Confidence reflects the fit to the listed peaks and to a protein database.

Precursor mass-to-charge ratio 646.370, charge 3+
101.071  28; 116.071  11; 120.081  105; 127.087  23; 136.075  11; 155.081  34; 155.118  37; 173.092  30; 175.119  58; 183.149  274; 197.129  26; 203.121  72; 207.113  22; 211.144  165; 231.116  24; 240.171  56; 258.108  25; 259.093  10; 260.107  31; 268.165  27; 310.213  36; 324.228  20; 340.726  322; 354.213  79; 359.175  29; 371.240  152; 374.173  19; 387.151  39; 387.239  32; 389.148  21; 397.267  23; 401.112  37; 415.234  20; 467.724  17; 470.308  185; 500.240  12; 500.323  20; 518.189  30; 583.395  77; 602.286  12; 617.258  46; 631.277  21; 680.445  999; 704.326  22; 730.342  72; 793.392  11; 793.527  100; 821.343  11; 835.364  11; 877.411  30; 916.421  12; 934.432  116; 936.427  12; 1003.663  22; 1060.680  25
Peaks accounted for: 175.119 y1, 371.240 y3, 470.308 y4, 583.395 y5, 680.445 y6, 340.726 y6^2, 793.527 y7, 397.267 y7^2, 1003.663 y9, 1060.680 y10, 231.116 b2, 359.175 b3, 617.258 b5, 730.342 b6, 877.411 b7, 934.432 b8, 354.213 y3-17, 916.421 b8-18, 203.121 a2, 127.087 internal GP-28, 155.081 internal GP, 183.149 internal PI-28, 197.129 internal VP, 211.144 internal PI, 258.108 internal QE, 259.093 internal EE, 260.107 internal MQ, 268.165 internal GPI, 310.213 internal PIV, 324.228 internal PIL, 387.151 internal QEE, 389.148 internal MQE, 415.234 internal IFGP, 518.189 internal MQEE, 101.071 imm(Q), 120.081 imm(F)
Interpretation: VMQEEIFGPILPIVPVR
Assignment confidence: 0.99
Modifications: none; Calculated mass: 1936.0856 Da; Share of listed intensity explained: 89%; Bond coverage: 12 of 16; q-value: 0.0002; From protein: Aldehyde dehydrogenase (ALDH3A2, A0ABI7XY13); Residues: 327-343; Residues the ladder does not order: V1-M2, P9-I10, P15-V16

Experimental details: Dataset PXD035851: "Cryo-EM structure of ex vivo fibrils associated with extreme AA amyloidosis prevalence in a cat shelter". Species: Felis catus. Sample details: strain: domestic short hair; material: kidney; health: AA amyloidosis with renal failure; setting: animal shelter. The protease here was trypsin. Mass spectrometer Q Exactive, fragmentation HCD.